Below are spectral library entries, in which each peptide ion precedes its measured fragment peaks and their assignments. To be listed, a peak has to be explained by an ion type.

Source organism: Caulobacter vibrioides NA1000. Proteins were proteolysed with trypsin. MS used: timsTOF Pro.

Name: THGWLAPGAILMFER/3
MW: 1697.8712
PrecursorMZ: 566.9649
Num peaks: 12
296.140 238 b(3)
339.205 132 internal LAPG
446.228 106 b(9)^2
451.227 184 y(3)
482.211 92 b(4)
582.271 999 y(4)
595.296 238 b(5)
666.330 234 b(6)
891.463 104 b(9)
936.491 168 y(8)
976.532 118 a(10)
1004.547 92 b(10)
Probability correct: 0.99

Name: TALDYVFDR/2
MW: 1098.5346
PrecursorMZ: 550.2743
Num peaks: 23
229.116 133 internal LD
273.119 41 y(2)-17
279.097 62 internal DY
300.153 27 internal ALD
383.193 16 b(4)-18
392.179 53 internal LDY
401.201 38 b(4)
410.205 15 internal YVF
420.187 144 y(3)-17
437.214 308 y(3)
463.221 15 internal ALDY
464.231 21 y(7)^2
519.253 75 y(4)-17
536.283 556 y(4)
541.267 23 precursor-18^2
564.268 37 b(5)
682.323 15 y(5)-17
699.345 721 y(5)
796.366 33 y(6)-18
797.344 38 y(6)-17
814.372 999 y(6)
927.458 777 y(7)
998.498 205 y(8)
Probability correct: 0.99

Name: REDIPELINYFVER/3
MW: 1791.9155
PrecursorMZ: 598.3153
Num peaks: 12
306.159 185 b(5)^2
340.188 91 internal IPE
403.234 97 y(3)
496.260 58 b(4)-18
514.262 211 b(4)
550.298 121 y(4)
640.336 61 y(10)^2
713.367 999 y(5)
740.359 526 b(6)
827.407 893 y(6)
853.451 274 b(7)
1080.573 47 b(9)
Probability correct: 0.99

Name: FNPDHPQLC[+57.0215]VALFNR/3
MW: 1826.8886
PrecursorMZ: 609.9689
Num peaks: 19
262.121 81 b(2)
350.147 78 internal PDH
436.229 143 y(3)
549.315 270 y(4)
555.235 85 b(9)^2
575.257 56 internal PDHPQ
620.351 433 y(5)
677.856 38 y(11)^2
688.342 34 internal PDHPQL
719.420 298 y(6)
819.356 37 b(7)-17
879.457 33 y(7)
932.430 90 b(8)-17
992.529 76 y(8)
1092.461 37 b(9)-17
1217.650 48 y(10)
1354.715 69 y(11)
1566.790 999 y(13)
1680.822 221 y(14)
Probability correct: 0.99

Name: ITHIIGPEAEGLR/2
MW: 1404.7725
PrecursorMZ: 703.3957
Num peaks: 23
197.128 66 b(2)-18
227.101 56 internal PE
300.158 46 internal EGL
334.189 129 b(3)-18
345.222 48 y(3)
352.200 962 b(3)
465.281 877 b(4)
484.205 47 internal PEAEG
550.367 50 a(5)
560.346 45 b(5)-18
578.365 461 b(5)
596.328 490 y(11)^2
635.393 132 b(6)
646.857 162 y(12)^2
694.884 74 precursor-17^2
771.403 122 y(7)
810.410 55 y(8)-18
828.416 609 y(8)
941.505 726 y(9)
1054.582 199 y(10)
1191.654 44 y(11)
1292.685 252 y(12)
1405.782 999 precursor
Probability correct: 0.99

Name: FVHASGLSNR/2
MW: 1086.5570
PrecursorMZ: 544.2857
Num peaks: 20
219.147 14 a(2)
308.172 14 internal VHA
359.167 11 y(3)-17
384.203 217 b(3)
427.248 13 a(4)
455.240 33 b(4)
489.275 21 y(4)
542.268 29 b(5)
546.302 139 y(5)
615.321 24 y(6)-18
616.301 21 y(6)-17
633.330 592 y(6)
686.358 29 y(7)-18
687.341 46 y(7)-17
704.368 690 y(7)
823.408 59 y(8)-18
824.398 12 y(8)-17
841.428 999 y(8)
940.496 132 y(9)
1087.566 352 precursor
Probability correct: 0.99